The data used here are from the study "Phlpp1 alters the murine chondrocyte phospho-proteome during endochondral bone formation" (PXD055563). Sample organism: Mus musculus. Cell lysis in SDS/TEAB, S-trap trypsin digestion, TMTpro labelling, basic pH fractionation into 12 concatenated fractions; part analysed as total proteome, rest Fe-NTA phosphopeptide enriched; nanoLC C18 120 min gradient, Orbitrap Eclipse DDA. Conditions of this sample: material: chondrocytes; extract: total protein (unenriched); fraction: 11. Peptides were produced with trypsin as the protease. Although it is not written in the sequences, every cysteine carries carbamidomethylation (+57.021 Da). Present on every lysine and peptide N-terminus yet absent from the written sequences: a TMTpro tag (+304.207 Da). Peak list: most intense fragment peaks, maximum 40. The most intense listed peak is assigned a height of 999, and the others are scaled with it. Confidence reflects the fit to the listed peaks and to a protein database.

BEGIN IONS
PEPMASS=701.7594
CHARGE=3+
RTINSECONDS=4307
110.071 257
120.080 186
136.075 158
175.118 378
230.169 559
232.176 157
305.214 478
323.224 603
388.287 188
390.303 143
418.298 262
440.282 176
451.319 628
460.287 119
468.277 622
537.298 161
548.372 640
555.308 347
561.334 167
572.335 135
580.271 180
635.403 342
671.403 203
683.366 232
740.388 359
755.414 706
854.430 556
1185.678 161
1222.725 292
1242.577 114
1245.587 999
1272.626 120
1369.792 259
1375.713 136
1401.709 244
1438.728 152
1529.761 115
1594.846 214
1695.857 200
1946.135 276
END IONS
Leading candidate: IKEENFVSPK (firm, 99%)
Matched intensity: 26% | Bonds covered: 6 of 9 | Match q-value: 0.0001 | Source protein: Insulin-like growth factor 2 mRNA-binding protein 3 (Igf2bp3, Q9CPN8) | Organism: Mus musculus | Observed mass: 2102.256 Da
Identified fragments: y1 = 451.32, y2 = 548.37, y3 = 635.40, b1 = 418.30, b5 = 1222.73, b6 = 1369.79, a1 = 390.30, immonium F = 120.08, tag ion = 305.21